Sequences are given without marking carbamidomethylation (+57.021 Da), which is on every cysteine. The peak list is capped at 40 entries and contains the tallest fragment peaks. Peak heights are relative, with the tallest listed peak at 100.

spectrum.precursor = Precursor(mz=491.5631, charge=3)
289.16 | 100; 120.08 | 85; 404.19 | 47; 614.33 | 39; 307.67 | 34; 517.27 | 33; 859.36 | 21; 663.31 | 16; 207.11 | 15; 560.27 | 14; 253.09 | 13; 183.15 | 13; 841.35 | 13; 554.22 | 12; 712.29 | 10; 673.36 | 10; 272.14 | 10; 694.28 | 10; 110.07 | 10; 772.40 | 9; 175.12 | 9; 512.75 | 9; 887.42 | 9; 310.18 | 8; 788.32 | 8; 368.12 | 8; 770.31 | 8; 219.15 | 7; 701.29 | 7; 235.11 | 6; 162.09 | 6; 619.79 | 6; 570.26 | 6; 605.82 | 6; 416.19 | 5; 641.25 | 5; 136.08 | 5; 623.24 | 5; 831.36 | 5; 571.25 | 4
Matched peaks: 110.07 -> imm H, 120.08 -> imm F, 175.12 -> y1, 207.11 -> a2, 235.11 -> b2, 253.09 -> int DH, 272.14 -> y2-NH3, 289.16 -> y2, 307.67 -> y5++, 368.12 -> int DHD, 404.19 -> y3, 512.75 -> y9++, 517.27 -> y4, 570.26 -> y10++, 614.33 -> y5, 619.79 -> y11++, 663.31 -> y12++, 701.29 -> b6, 770.31 -> b7-H2O, 772.40 -> y7, 788.32 -> b7, 831.36 -> a8, 841.35 -> b8-H2O, 859.36 -> b8, 887.42 -> y8
Top hit: FSVDHDSAPLN[Deamidated]NR (confidence 0.99)
Calculated mass: 1471.6692 Da; Precursor mass error: -1.2 ppm; Share of listed intensity explained: 81%; Species: Homo sapiens; Observed mass: 1471.667 Da

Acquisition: The specimen is from Homo sapiens. Which fragmentation method? HCD.